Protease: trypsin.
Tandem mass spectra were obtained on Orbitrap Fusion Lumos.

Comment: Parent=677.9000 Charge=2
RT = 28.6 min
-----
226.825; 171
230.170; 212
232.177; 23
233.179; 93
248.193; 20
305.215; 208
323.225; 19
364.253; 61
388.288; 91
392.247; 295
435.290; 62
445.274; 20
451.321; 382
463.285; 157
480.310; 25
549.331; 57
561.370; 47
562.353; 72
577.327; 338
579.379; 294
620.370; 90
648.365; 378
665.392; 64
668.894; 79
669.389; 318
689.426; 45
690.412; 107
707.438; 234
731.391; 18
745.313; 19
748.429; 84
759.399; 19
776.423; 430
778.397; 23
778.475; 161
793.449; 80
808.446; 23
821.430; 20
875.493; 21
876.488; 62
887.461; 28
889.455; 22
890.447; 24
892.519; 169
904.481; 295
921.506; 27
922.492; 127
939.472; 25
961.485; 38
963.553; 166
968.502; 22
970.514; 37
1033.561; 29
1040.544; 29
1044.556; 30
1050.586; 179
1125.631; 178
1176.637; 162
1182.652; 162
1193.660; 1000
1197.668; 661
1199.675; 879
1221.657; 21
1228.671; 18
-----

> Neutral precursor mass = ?
1353.785 Da, i.e. (m/z − 1.00728) × 2.

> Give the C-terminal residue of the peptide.
Lysine, K.

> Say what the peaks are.
451.321 -> y1 +K[TMTpro], 579.379 -> y2 +Q, 707.438 -> y3 +Q, 778.475 -> y4 +A, 892.519 -> y5 +N, 963.553 -> y6 +A, 392.247 -> b1 +[TMTpro]-S, 463.285 -> b2 +A, 577.327 -> b3 +N, 648.365 -> b4 +A, 776.423 -> b5 +Q, 904.481 -> b6 +Q, 561.370 -> y2-H2O, 562.353 -> y2-NH3, 689.426 -> y3-H2O, 690.412 -> y3-NH3, 875.493 -> y5-NH3, 445.274 -> b2-H2O, 759.399 -> b5-NH3, 887.461 -> b6-NH3, 364.253 -> a1, 435.290 -> a2, 549.331 -> a3, 620.370 -> a4, 748.429 -> a5, 876.488 -> a6, 668.894 -> p-H2O++, 669.389 -> p-NH3++, 305.215 -> tag ion

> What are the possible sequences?
[TMTpro]-SANAQQK[TMTpro], probability 0.99